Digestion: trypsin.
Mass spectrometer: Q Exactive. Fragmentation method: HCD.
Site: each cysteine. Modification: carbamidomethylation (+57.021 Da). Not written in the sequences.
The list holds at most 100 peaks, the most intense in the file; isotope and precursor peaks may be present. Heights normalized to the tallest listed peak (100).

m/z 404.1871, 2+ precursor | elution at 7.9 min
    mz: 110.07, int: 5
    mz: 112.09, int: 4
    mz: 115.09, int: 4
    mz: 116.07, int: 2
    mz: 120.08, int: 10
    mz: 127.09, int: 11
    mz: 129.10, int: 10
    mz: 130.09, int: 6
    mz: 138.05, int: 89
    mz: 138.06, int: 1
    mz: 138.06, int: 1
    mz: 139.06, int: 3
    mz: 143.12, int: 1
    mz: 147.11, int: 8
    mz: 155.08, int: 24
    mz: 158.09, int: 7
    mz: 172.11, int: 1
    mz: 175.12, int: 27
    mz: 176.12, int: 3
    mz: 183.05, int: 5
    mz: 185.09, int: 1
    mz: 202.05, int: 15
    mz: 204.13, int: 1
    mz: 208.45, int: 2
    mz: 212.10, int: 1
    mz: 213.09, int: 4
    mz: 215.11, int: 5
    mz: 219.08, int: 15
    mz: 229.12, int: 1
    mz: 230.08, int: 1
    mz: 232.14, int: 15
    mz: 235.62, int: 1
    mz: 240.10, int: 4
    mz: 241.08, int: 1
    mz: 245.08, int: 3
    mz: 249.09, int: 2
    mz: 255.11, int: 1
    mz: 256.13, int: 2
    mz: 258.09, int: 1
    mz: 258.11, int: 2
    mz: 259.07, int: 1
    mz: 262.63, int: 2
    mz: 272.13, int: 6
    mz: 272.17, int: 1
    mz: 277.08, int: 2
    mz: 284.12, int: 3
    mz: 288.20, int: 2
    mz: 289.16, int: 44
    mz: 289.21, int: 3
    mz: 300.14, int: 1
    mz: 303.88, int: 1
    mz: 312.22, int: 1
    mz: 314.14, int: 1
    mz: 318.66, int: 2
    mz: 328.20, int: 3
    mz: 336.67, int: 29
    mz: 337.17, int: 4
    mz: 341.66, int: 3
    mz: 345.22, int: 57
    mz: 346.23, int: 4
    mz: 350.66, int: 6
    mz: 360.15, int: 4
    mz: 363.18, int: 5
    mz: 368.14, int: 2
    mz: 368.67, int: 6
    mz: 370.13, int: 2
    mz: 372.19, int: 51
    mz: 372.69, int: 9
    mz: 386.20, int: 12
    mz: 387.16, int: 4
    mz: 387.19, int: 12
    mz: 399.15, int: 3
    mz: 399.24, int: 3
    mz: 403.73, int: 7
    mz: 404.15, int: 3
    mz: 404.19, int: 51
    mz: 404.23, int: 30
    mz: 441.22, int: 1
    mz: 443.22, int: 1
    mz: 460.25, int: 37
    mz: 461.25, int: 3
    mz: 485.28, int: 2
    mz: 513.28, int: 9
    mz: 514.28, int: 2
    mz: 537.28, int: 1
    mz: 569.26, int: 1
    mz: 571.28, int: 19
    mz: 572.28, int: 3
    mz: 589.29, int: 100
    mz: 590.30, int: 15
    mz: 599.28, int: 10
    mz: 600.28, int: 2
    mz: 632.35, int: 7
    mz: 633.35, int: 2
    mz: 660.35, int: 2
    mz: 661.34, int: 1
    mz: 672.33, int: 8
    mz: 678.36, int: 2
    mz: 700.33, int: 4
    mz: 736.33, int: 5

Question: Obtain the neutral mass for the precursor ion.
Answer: Applying (m/z − 1.00728) × 2 yields 806.360 Da.

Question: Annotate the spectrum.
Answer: 175.12 y1 +R, 232.14 y2 +G, 345.22 y3 +L, 460.25 y4 +D, 589.29 y5 +E, 736.33 y6 +M[Oxidation], 368.67 y6 2+, 219.08 b2 +AM[Oxidation], 158.09 y1-NH3, 215.11 y2-NH3, 328.20 y3-NH3, 443.22 y4-NH3, 571.28 y5-H2O, 672.33 y6-CH4SO, 336.67 y6-CH4SO 2+, 360.15 y6-NH3 2+, 155.08 b2-CH4SO, 284.12 b3-CH4SO, 399.15 b4-CH4SO, 569.26 b6-CH4SO, 372.19 precursor-CH4SO 2+, 404.19 precursor 2+, 112.09 imm. R-NH3, 176.12 y1 iso1, 337.17 y6-CH4SO 2+ iso1, 346.23 y3 iso1, 372.69 precursor-CH4SO 2+ iso1, 461.25 y4 iso1, 590.30 y5 iso1

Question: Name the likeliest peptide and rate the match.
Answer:
1. AM[Oxidation]EDLGR (near certain)

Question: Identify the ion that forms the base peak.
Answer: m/z 589.29 is labelled y5, which refers to the last 5 residues (EDLGR), charge 1+.

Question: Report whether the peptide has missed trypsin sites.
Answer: None.

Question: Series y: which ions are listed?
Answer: y1, y2, y3, y4, y5 and y6.

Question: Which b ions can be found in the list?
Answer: b2.